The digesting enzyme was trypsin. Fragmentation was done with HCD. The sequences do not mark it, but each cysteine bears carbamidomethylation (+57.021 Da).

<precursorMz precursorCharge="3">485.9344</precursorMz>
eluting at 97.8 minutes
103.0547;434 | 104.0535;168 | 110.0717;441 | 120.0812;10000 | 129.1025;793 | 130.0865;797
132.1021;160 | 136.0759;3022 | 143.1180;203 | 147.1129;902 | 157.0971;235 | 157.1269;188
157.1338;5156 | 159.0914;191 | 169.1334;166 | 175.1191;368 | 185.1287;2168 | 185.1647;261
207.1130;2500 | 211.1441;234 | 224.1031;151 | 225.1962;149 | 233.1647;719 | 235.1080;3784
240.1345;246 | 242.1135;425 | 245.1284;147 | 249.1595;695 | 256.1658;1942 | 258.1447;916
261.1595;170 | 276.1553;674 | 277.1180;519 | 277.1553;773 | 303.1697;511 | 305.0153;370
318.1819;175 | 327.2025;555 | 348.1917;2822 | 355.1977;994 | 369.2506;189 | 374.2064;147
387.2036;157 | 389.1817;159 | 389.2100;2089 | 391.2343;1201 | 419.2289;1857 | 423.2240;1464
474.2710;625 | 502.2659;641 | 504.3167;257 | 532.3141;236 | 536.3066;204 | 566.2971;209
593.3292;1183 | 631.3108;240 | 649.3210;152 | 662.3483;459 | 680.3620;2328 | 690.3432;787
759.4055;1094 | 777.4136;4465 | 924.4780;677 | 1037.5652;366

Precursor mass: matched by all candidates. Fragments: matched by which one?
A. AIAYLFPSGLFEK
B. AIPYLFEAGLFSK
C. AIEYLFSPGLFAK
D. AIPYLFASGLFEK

Option A: AIAYLFPSGLFEK. Ion types: b and y; matched: 14 for A, 2 for B, 2 for C and 7 for D.

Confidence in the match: very strong
Ion assignments: 120.0812 = imm(F), 129.1025 = y1-H2O, 130.0865 = y1-NH3, 136.0759 = imm(Y), 147.1129 = y1, 157.1338 = a2, 185.1287 = b2, 207.1130 = internal AY-CO, 224.1031 = internal PSG-H2O, 233.1647 = internal LF-CO, 235.1080 = internal AY, 242.1135 = internal PSG, 245.1284 = internal FP, 249.1595 = internal YL-CO, 256.1658 = b3, 258.1447 = y2-H2O, 261.1595 = internal LF, 276.1553 = y2, 277.1180 = internal FE, 277.1553 = internal YL, 318.1819 = internal GLF, 348.1917 = internal IAY, 355.1977 = internal PSGL, 389.1817 = internal FPSG, 389.2100 = y7(2+), 391.2343 = a4, 419.2289 = b4, 423.2240 = y3, 502.2659 = internal PSGLF, 504.3167 = a5, 532.3141 = b5, 536.3066 = y4, 593.3292 = y5, 631.3108 = internal PSGLFE, 662.3483 = y6-H2O, 680.3620 = y6, 759.4055 = y7-H2O, 777.4136 = y7, 924.4780 = y8, 1037.5652 = y9